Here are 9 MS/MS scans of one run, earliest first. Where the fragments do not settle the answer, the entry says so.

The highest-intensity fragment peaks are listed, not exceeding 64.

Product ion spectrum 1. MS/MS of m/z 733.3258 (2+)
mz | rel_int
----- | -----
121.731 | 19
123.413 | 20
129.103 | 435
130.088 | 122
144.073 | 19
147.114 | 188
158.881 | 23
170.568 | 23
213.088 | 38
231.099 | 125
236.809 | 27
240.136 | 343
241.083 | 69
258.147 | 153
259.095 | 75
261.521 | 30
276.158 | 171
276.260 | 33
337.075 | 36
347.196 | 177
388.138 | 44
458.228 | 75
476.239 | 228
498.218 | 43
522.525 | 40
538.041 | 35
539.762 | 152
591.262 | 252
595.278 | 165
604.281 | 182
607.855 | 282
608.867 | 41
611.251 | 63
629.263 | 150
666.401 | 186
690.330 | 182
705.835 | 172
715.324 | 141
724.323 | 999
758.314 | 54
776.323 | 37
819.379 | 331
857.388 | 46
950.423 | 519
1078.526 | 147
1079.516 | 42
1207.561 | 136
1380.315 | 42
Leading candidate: EEEKMEVDEAEK (99%)
Bond coverage: 10 of 11
Stretches of unproven order: none
Fragment assignments: 129.103 is y1-H2O; 130.088 is y1-NH3; 147.114 is y1; 231.099 is a2; 241.083 is b2-H2O; 258.147 is y2-H2O; 259.095 is b2; 276.158 is y2; 347.196 is y3; 388.138 is b3; 458.228 is y4-H2O; 476.239 is y4; 498.218 is b4-H2O; 539.762 is y9^2; 591.262 is y5; 595.278 is y10-H2O^2; 604.281 is y10^2; 629.263 is b5-H2O; 690.330 is y6; 724.323 is precursor-H2O^2; 758.314 is b6-H2O; 776.323 is b6; 819.379 is y7; 950.423 is y8; 1078.526 is y9; 1207.561 is y10

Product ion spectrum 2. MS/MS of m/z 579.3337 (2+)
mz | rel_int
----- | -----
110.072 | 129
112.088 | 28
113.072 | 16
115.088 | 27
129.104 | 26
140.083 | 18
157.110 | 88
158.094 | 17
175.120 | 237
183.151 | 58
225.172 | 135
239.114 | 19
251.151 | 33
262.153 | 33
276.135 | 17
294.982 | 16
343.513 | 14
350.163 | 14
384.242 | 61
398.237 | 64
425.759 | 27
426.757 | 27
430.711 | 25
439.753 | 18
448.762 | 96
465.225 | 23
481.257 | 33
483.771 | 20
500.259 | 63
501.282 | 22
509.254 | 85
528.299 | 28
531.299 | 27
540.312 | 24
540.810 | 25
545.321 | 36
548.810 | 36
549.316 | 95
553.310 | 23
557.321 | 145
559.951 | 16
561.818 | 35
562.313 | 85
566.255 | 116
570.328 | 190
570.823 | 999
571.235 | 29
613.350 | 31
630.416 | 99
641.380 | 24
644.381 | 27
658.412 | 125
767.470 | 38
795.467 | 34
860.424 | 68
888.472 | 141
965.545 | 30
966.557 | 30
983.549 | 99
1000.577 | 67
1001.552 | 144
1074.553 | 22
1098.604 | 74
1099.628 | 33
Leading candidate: RIFQIHTSR (99%)
Bond coverage: 7 of 8
Stretches of unproven order: F3-Q4
Fragment assignments: 110.072 is imm(H); 112.088 is imm(R-NH3); 157.110 is y1-H2O; 158.094 is y1-NH3; 175.120 is y1; 239.114 is HT internal; 251.151 is IH internal; 262.153 is y2; 276.135 is FQ internal; 398.237 is b6^2; 439.753 is b7-H2O^2; 448.762 is b7^2; 483.771 is b8-NH3^2; 500.259 is y4; 501.282 is y8^2; 528.299 is b4-NH3; 545.321 is b4; 570.328 is precursor-H2O^2; 570.823 is precursor-NH3^2; 613.350 is y5; 630.416 is a5; 641.380 is b5-NH3; 658.412 is b5; 767.470 is a6; 795.467 is b6; 888.472 is y7; 965.545 is b8-H2O; 983.549 is b8; 1001.552 is y8

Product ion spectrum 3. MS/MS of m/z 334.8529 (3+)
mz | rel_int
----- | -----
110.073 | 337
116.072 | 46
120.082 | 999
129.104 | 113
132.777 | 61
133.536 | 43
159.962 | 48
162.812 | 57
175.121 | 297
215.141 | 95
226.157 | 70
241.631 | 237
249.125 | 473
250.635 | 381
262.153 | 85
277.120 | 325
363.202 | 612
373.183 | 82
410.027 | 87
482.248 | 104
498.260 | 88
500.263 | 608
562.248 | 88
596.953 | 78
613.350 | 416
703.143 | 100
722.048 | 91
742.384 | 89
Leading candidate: IFQ[Deamidated]IHTSR (99%)
Bond coverage: 6 of 7
Stretches of unproven order: I1-F2
Fragment assignments: 110.073 is imm(H); 120.082 is imm(F); 175.121 is y1; 241.631 is y4-H2O^2; 249.125 is FQ[Deamidated]-CO internal; 250.635 is y4^2; 262.153 is y2; 277.120 is FQ[Deamidated] internal; 363.202 is y3; 373.183 is b3-NH3; 482.248 is y4-H2O; 500.263 is y4; 613.350 is y5; 742.384 is y6

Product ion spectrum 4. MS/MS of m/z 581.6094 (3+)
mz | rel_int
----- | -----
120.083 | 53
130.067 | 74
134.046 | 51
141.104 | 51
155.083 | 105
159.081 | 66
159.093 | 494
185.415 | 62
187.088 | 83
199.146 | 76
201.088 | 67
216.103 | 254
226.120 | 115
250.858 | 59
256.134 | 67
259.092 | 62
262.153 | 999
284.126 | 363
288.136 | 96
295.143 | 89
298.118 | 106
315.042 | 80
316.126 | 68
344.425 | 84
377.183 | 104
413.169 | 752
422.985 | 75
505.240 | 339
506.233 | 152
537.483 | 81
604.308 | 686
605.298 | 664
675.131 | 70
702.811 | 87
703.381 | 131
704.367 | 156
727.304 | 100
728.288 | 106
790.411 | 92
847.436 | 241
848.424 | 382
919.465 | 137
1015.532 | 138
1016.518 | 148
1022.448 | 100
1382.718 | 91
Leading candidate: WQ[Deamidated]PGEEPAGSVVQDSR (95%)
Bond coverage: 9 of 15
Stretches of unproven order: W1-Q2, P3-E6, P7-A8, S15-R16
Fragment assignments: 155.083 is PG internal; 159.093 is imm(W); 199.146 is VV internal; 226.120 is PAG internal; 259.092 is EE internal; 262.153 is y2; 284.126 is Q[Deamidated]PG internal; 288.136 is a2; 298.118 is b2-H2O; 316.126 is b2; 377.183 is y3; 413.169 is Q[Deamidated]PGE internal; 505.240 is y4; 604.308 is y5; 703.381 is y6; 728.288 is b6; 790.411 is y7; 847.436 is y8; 1015.532 is y10; 1022.448 is b10-H2O

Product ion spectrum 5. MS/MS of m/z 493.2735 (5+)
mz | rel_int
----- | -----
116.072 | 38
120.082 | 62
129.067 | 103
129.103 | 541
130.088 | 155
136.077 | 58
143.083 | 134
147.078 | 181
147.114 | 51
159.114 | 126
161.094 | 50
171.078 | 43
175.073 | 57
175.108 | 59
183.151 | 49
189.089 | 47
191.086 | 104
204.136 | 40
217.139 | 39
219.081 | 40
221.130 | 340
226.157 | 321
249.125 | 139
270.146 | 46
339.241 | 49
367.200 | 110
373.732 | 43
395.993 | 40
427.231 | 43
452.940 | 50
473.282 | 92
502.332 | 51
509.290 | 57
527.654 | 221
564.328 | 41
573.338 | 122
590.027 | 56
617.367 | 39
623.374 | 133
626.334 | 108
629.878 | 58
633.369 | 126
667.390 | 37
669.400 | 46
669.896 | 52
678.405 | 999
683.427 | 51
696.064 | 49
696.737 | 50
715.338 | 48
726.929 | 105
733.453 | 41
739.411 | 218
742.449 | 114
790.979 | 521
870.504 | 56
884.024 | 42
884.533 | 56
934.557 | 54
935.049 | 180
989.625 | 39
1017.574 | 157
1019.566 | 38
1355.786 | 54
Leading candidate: SSTTSMTSVPKPLKFLRPHYGK (99%)
Bond coverage: 14 of 21
Stretches of unproven order: S5-M6, S8-V9, L16-H19
Fragment assignments: 120.082 is imm(F); 129.103 is y1-H2O; 130.088 is y1-NH3; 136.077 is imm(Y); 147.078 is a2; 147.114 is y1; 161.094 is ST-CO internal; 171.078 is ST-H2O internal; 175.073 is b2; 189.089 is ST internal; 191.086 is SM-CO internal; 204.136 is y2; 219.081 is SM internal; 226.157 is PK internal; 339.241 is KPL internal; 367.200 is y3; 509.290 is y8^2; 527.654 is y13^3; 573.338 is y9^2; 623.374 is y16^3; 629.878 is y10^2; 669.896 is y11-NH3^2; 678.405 is y11^2; 696.064 is y18^3; 742.449 is y12^2; 790.979 is y13^2; 870.504 is y7; 884.024 is y15^2; 884.533 is y15^2 iso1; 934.557 is y16^2; 1017.574 is y8; 1355.786 is y11

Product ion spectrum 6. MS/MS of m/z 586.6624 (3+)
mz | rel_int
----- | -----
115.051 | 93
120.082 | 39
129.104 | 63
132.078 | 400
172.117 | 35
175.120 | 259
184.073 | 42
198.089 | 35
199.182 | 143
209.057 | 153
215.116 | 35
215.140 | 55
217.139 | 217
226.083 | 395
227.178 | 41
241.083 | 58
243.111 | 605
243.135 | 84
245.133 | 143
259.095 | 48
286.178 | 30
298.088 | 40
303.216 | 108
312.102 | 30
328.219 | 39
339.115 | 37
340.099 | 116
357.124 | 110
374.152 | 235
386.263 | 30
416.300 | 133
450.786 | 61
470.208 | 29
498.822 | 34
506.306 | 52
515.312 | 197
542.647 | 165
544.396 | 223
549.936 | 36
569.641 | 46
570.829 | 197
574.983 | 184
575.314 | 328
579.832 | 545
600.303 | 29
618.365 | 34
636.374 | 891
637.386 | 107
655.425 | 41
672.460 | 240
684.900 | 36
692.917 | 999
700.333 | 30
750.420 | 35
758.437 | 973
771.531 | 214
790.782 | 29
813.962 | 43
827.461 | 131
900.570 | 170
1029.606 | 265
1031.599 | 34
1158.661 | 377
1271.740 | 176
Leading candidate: NQMLIEEEVQKLKR (99%)
Bond coverage: 12 of 13
Stretches of unproven order: N1-Q2
Fragment assignments: 175.120 is y1; 199.182 is LI-CO internal; 215.116 is a2; 215.140 is IE-CO internal; 217.139 is ML-CO internal; 226.083 is b2-NH3; 227.178 is LI internal; 241.083 is EE-H2O internal; 243.111 is b2; 243.135 is IE internal; 245.133 is ML internal; 259.095 is EE internal; 303.216 is y2; 328.219 is y5-NH3^2; 357.124 is b3-NH3; 374.152 is b3; 386.263 is y6^2; 416.300 is y3; 450.786 is y7^2; 470.208 is b4-NH3; 506.306 is y8-H2O^2; 515.312 is y8^2; 544.396 is y4; 570.829 is y9-H2O^2; 579.832 is y9^2; 636.374 is y10^2; 655.425 is y5-NH3; 672.460 is y5; 692.917 is y11^2; 758.437 is y12^2; 771.531 is y6; 813.962 is y13-NH3^2; 900.570 is y7; 1029.606 is y8; 1158.661 is y9; 1271.740 is y10

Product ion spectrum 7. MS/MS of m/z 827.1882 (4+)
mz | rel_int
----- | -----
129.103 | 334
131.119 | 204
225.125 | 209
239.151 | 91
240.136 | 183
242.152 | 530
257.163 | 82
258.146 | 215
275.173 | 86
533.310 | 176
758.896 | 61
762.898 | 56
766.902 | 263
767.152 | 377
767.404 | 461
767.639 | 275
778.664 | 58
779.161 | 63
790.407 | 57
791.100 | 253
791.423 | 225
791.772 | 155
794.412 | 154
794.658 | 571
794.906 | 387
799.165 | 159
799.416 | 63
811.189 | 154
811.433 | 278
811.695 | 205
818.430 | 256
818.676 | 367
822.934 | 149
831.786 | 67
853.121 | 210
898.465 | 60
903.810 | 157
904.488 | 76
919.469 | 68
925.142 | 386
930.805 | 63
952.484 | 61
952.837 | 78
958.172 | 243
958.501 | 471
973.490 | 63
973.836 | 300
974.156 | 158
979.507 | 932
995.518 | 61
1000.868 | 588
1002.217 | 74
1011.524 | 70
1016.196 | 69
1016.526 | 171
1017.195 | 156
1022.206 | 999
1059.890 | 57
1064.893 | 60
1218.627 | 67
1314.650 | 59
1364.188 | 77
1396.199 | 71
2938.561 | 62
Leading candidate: IQKYSEGEIRFNLM[Oxidation]AIVSDRKMIYEQK (60%); else IQKYSEGEIRFNLMAIVSDRKM[Oxidation]IYEQK (30%)
The fragments leave the site open.
Fragment assignments (first sequence): 129.103 is y1-H2O; 225.125 is b2-NH3; 242.152 is b2; 257.163 is y2-H2O; 258.146 is y2-NH3; 275.173 is y2; 533.310 is b4; 766.902 is y25^4; 767.152 is y25^4 iso1; 767.404 is y25^4 iso2; 791.100 is y19^3; 811.189 is precursor-CH4SO^4; 811.433 is precursor-CH4SO^4 iso1; 822.934 is precursor-NH3^4; 853.121 is y21^3; 925.142 is y23^3; 979.507 is y24^3; 1022.206 is y25^3; 1064.893 is y26^3

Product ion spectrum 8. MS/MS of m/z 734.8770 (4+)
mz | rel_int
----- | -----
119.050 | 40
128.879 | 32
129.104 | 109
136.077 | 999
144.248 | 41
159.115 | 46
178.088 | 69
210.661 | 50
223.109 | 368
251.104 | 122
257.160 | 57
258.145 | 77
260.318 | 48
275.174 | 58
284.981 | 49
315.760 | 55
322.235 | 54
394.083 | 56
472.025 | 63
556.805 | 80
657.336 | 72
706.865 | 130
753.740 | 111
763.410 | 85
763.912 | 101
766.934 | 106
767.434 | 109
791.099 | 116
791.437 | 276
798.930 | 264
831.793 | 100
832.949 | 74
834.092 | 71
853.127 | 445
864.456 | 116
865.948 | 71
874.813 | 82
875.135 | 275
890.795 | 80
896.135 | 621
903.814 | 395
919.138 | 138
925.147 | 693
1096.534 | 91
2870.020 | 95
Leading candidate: YSEGEIRFNLMAIVSDRKM[Oxidation]IYEQK (90%)
Bond coverage: 10 of 23
Stretches of unproven order: G4-E5, I6-L10, S15-E22, Q23-K24
Fragment assignments: 129.104 is y1-H2O; 136.077 is imm(Y); 223.109 is a2; 251.104 is b2; 258.145 is y2-NH3; 275.174 is y2; 657.336 is y10^2; 706.865 is y11^2; 763.410 is y12^2; 763.912 is y12^2 iso1; 766.934 is y13-CH4SO^2; 767.434 is y13-CH4SO^2 iso1; 791.099 is y19^3; 791.437 is y19^3 iso1; 798.930 is y13^2; 853.127 is y21^3; 864.456 is y14^2; 896.135 is y22^3; 925.147 is y23^3

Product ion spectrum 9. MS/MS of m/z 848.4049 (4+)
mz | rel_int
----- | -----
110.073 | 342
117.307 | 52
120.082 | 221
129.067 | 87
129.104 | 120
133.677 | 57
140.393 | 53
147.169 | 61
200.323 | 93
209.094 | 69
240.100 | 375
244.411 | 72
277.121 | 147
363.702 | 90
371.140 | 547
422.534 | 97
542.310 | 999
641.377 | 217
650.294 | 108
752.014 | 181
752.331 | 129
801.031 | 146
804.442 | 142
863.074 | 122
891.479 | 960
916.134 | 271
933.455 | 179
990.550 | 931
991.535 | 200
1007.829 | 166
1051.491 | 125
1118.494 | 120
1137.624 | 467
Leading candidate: [Gln->pyro-Glu]-QQMFEFDTKTSAKEEDAFHFVSYVPVNGR (90%)
Bond coverage: 9 of 28
Stretches of unproven order: Q1-Q2, F4-K13, E14-H19, P25-R29
Fragment assignments: 110.073 is imm(H); 120.082 is imm(F); 240.100 is b2; 277.121 is FE internal; 371.140 is b3; 542.310 is y5; 641.377 is y6; 752.014 is b19^3; 801.031 is b20^3; 804.442 is y7; 863.074 is b22^3; 891.479 is y8; 933.455 is y16^2; 990.550 is y9; 1118.494 is b19-H2O^2; 1137.624 is y10

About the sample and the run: The analysed material came from Homo sapiens. Cleaved with trypsin. Fragmented by HCD.